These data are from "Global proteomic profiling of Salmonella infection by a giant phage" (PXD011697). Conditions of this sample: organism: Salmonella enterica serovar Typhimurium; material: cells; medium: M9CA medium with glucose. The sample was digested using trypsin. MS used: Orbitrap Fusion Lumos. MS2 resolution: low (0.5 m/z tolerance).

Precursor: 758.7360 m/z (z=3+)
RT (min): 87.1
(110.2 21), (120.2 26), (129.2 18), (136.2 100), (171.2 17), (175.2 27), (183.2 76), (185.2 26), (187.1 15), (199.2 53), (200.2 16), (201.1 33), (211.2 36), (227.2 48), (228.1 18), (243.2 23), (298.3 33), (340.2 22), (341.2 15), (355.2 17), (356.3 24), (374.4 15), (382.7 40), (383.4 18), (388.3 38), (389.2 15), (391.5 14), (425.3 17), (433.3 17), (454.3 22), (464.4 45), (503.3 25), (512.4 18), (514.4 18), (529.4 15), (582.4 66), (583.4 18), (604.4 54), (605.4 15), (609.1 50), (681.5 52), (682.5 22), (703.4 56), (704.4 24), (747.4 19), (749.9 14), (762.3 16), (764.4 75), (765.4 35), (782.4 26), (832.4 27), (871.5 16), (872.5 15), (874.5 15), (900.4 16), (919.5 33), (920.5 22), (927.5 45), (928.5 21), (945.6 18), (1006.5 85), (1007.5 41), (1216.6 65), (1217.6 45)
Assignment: (+26)-TVINQVTYLPISSEVTDVNR
Certainty: moderate
Measured neutral mass: 2273.186 Da
Fragment matches:
imm(Y)	136.2
y1	175.2
a2	199.2
b2	227.2
b3	340.2
y3	388.3
b4	454.3
y4	503.3
b5	582.4
b5 13C	583.4
y5	604.4
y5 13C	605.4
y11^2	609.1
b6	681.5
b6 13C	682.5
y6	703.4
y6 13C	704.4
b7-H2O	764.4
b7-H2O 13C	765.4
b7	782.4
y7	832.4
y8	919.5
y8 13C	920.5
b8-H2O	927.5
b8	945.6
y9	1006.5
y9 13C	1007.5
y11	1216.6
y11 13C	1217.6